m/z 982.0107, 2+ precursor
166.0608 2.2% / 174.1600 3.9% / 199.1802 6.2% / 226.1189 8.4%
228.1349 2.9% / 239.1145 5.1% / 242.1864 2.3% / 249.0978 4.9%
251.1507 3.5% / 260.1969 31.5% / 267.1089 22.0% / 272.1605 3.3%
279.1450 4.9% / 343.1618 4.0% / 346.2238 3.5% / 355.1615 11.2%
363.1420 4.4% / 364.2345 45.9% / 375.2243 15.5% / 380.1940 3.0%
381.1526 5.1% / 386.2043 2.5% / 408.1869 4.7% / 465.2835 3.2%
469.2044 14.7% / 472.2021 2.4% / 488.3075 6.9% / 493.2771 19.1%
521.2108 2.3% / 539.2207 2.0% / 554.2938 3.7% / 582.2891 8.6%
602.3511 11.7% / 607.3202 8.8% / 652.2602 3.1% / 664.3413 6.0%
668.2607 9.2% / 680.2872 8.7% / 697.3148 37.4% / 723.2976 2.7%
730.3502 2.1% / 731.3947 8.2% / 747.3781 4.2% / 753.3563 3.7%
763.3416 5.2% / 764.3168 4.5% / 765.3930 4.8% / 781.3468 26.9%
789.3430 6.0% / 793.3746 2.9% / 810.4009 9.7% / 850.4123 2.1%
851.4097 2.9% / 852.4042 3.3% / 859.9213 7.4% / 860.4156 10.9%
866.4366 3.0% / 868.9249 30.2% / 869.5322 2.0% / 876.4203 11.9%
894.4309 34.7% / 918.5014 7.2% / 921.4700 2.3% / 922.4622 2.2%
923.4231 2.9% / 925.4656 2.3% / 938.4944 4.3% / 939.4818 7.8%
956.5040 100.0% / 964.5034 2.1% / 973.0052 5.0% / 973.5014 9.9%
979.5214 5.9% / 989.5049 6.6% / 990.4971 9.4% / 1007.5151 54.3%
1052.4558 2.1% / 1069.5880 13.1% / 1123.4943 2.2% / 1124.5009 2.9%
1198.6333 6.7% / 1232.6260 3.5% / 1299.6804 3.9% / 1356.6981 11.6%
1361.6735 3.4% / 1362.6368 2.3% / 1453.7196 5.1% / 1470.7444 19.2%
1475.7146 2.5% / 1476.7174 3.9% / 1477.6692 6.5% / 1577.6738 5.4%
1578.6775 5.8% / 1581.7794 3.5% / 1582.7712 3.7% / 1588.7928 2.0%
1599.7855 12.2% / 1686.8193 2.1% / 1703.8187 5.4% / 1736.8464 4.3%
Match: IIHENGTEIPQENIDIK 99%
Modifications: none; Theoretical neutral mass: 1962.0058 Da; Precursor error: +0.5 ppm; Bonds covered: 14 of 16; Protein: Actin binding protein, putative (EHI_104390, C4LZ50); Residues: 535-551; Organism: Entamoeba histolytica; Observed mass: 1962.007 Da; Order not fixed by the main ion series: P10-Q11, I16-K17
Peak identities:
a(2): 199.1802
PQ internal: 226.1189
NI internal: 228.1349
HE-28 internal: 239.1145
y(2)-18: 242.1864
HE-18 internal: 249.0978
IH internal: 251.1507
y(2): 260.1969
HE internal: 267.1089
NID internal: 343.1618
b(3)-18: 346.2238
PQE internal: 355.1615
HEN-18 internal: 363.1420
b(3): 364.2345
y(3): 375.2243
IHE internal: 380.1940
HEN internal: 381.1526
a(4): 465.2835
PQEN internal: 469.2044
ENID internal: 472.2021
y(4): 488.3075
b(4): 493.2771
PQENI internal: 582.2891
y(5): 602.3511
b(5): 607.3202
b(6): 664.3413
PQENID internal: 697.3148
y(6): 731.3947
b(7)-18: 747.3781
b(7): 765.3930
y(15)-18(2+): 859.9213
y(15)-17(2+): 860.4156
a(8): 866.4366
y(15)(2+): 868.9249
b(8)-18: 876.4203
b(8): 894.4309
y(16)(2+): 925.4656
y(8)-18: 938.4944
y(8)-17: 939.4818
y(8): 956.5040
parent-18(2+): 973.0052
parent-17(2+): 973.5014
a(9): 979.5214
b(9)-18: 989.5049
b(9)-17: 990.4971
b(9): 1007.5151
y(9): 1069.5880
y(10): 1198.6333
b(11): 1232.6260
y(11): 1299.6804
y(12): 1356.6981
b(12): 1361.6735
y(13)-17: 1453.7196
y(13): 1470.7444
b(13): 1475.7146
b(13) M+1: 1476.7174
y(14)-18: 1581.7794
y(14)-17: 1582.7712
b(14): 1588.7928
y(14): 1599.7855
b(15): 1703.8187
y(15): 1736.8464

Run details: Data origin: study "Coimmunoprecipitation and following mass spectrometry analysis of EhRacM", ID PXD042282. The sample was sourced from Entamoeba histolytica HM-1:IMSS. The sample: strain: HM-1:IMSS; material: trophozoites; genotype: HA-EhRacM overexpression; treatment: DSP crosslinking; medium: BIS medium; extract: anti-HA co-immunoprecipitation eluate. Protease for the digest: trypsin. What were the spectra measured on? Orbitrap Fusion Lumos.